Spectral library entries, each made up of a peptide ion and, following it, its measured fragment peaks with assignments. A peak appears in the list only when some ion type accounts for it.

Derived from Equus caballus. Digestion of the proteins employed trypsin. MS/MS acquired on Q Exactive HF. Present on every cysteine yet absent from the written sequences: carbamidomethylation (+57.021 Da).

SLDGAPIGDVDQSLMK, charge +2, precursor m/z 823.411
147.113 120 y1
173.056 342 int(DG)
173.129 887 a2
201.123 260 b2
216.098 90 int(QS)
229.119 91 int(LD)
244.093 370 int(DQ)
316.150 90 b3
355.161 127 b4-H2O
383.192 296 int(PIGD)
426.198 290 b5-H2O
478.270 102 y4
589.300 122 y5-NH3
597.288 285 int(PIGDVD)
606.328 286 y5
721.356 103 y6
907.453 112 b10-H2O
935.449 105 y8
992.471 765 y9
1202.612 999 y11
Reliability: confident, 99%

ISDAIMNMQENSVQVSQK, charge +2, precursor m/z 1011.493
130.087 181 y1-NH3
147.113 146 y1
216.098 147 int(SQ)
246.091 116 int(MN)
258.145 121 y2-NH3
274.104 651 int(SDA)
298.140 226 b3-H2O
316.151 488 b3
359.194 253 a4
362.204 797 y3
387.188 999 b4
461.271 210 y4
500.273 118 b5
572.305 155 y5-NH3
589.331 203 y5
688.399 157 y6
775.434 160 y7
889.476 280 y8
1018.516 249 y9
1129.553 198 y10-NH3
1146.576 131 y10
1391.662 216 y12
1522.706 157 y13
Reliability: confident, 99%

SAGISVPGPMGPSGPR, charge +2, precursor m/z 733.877
131.082 27 a2
155.082 15 int(PG)
159.077 61 b2
216.098 171 b3
240.135 48 int(GIS-H2O)
258.145 36 int(GIS)
301.188 90 a4
329.184 12 b4
398.204 14 b5-H2O
416.217 13 b5
497.274 17 b6-H2O
513.279 14 y5
570.301 41 y6
798.392 37 y8
855.416 78 y9
934.456 15 y10-H2O
935.441 49 y10-NH3
952.469 999 y10
1051.539 36 b12
1138.568 109 b13
Reliability: confident, 99%

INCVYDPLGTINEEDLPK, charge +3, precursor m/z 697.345
130.087 131 y1-NH3
133.043 248 imm(C(cam))
136.076 616 imm(Y)
147.113 320 y1
183.150 370 int(PL-CO)
187.145 291 int(TI-CO)
200.140 88 a2
211.108 119 b2-NH3
211.145 87 int(PL)
213.088 72 int(DP)
215.140 98 int(TI)
216.099 76 int(NE-CO)
226.155 236 y2-H2O
228.135 431 b2
232.113 316 int(CV-CO)
244.094 242 int(NE)
244.166 999 y2
260.108 98 int(CV)
268.167 220 int(PLG)
275.081 233 int(NC)
279.099 134 int(YD)
357.251 130 y3
360.174 74 a3
374.149 217 int(NCV)
388.166 367 b3
472.277 111 y4
487.235 254 b4
488.165 294 int(NEED)
601.321 94 y5
765.325 243 b6
844.407 554 y7
957.485 106 y8
1097.549 71 y10-H2O
1115.557 204 y10
Reliability: confident, 99%

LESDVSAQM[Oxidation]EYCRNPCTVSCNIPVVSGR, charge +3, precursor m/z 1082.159
169.134 51 int(PV-CO)
175.119 90 y1
187.108 50 int(VS)
197.129 48 int(PV)
203.066 34 int(SD)
215.140 376 a2
232.141 53 y2
243.135 474 b2
248.071 35 int(SC)
258.092 26 int(PC)
296.198 30 int(PVV)
302.135 119 int(SDV)
314.099 109 int(ESD-H2O)
319.173 233 y3
330.166 51 b3
332.110 164 int(ESD)
362.113 30 int(SCN)
418.242 141 y4
427.183 96 b4-H2O
431.181 54 int(CRN)
445.194 233 b4
517.311 38 y5
526.249 29 b5-H2O
597.339 39 y6-NH3
614.363 999 y6
727.446 113 y7
841.488 130 y8
1001.519 138 y9
1088.556 420 y10
1187.621 162 y11
1288.669 112 y12
1545.753 170 y14
1635.703 30 b14-CH4SO
1659.793 40 y15
Reliability: confident, 99%